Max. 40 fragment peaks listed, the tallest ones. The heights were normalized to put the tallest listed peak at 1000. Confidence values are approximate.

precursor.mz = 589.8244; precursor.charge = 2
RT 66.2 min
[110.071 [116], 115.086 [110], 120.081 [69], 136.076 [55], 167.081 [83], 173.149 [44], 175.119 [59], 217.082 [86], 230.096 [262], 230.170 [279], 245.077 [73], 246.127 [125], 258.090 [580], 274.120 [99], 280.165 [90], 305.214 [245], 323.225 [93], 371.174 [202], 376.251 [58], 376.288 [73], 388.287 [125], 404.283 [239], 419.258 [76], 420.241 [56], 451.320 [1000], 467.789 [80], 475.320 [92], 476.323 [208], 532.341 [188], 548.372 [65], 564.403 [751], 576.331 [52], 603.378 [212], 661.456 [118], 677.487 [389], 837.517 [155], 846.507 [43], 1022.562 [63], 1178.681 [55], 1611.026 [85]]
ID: DEPC[+57.0215]LLK[+304.2071] (firm, 99%)
Elemental formula: C45[13C]7H88N10[15N]2O16S | Theoretical neutral mass: 1177.6338 Da | Matched intensity: 45% | Bond coverage: 5 of 6 | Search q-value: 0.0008 | Neutral mass: 1177.634 Da | Residues the ladder does not order: D1-E2
Fragment annotation:
451.320 y1
564.403 y2
677.487 y3
837.517 y4
419.258 y4++
467.789 y5++
245.077 b2
217.082 a2
371.174 internal-PC[+57.0215]L
305.214 tag ion

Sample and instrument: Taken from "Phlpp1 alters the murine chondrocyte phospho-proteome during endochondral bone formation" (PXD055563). Organism: Mus musculus. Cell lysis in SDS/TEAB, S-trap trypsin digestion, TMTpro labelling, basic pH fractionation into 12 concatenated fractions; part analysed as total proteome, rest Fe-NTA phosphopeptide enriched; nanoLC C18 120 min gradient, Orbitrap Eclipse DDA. Recorded for this sample: material: chondrocytes; extract: total protein (unenriched); fraction: 04. The proteins had been digested by trypsin.